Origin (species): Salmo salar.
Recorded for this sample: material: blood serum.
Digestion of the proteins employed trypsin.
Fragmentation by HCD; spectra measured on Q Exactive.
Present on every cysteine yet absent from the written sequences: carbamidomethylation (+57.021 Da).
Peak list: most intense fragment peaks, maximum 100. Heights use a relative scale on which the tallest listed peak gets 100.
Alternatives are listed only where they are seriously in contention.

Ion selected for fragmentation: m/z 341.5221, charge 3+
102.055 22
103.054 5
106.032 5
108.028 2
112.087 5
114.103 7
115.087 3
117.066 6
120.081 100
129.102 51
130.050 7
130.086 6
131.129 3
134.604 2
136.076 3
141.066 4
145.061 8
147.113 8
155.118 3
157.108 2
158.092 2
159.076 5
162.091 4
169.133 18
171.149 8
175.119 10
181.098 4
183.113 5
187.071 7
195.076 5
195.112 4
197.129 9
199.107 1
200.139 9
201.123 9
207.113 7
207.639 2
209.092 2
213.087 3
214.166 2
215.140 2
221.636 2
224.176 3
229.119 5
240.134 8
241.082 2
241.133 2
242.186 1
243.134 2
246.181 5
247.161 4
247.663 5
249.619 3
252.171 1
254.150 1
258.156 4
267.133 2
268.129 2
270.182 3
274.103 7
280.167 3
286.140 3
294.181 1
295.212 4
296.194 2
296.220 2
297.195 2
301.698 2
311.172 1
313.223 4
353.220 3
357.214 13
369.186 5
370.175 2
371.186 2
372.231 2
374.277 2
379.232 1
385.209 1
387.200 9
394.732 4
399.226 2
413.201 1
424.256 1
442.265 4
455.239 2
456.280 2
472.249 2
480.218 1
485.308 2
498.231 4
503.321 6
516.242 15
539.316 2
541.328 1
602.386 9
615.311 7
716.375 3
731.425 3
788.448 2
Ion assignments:
Imm-E: 102.055
Imm-F: 120.081
y(1)-H2O: 129.102
y(1)-NH3: 130.086
y(1): 147.113
a(2): 207.113
y(2): 246.181
internal GEV-H2O: 268.129
internal SGE: 274.103
internal GEV: 286.140
y(5)²⁺: 301.698
y(6)-H2O²⁺: 357.214
y(3): 374.277
y(7)²⁺: 394.732
internal VEKV: 456.280
y(4)-H2O: 485.308
y(4): 503.321
y(5): 602.386
y(6): 731.425
y(7): 788.448
Possible identities:
1. FSGEVEKVK [0.99]
Chemical formula: C46H75N11O15
From protein: EGF-like domain-containing protein (LOC106606371, A0A1S3S0Q1)
Residues: 212-220
Species: Salmo salar
Stretches of unproven order: F1-S2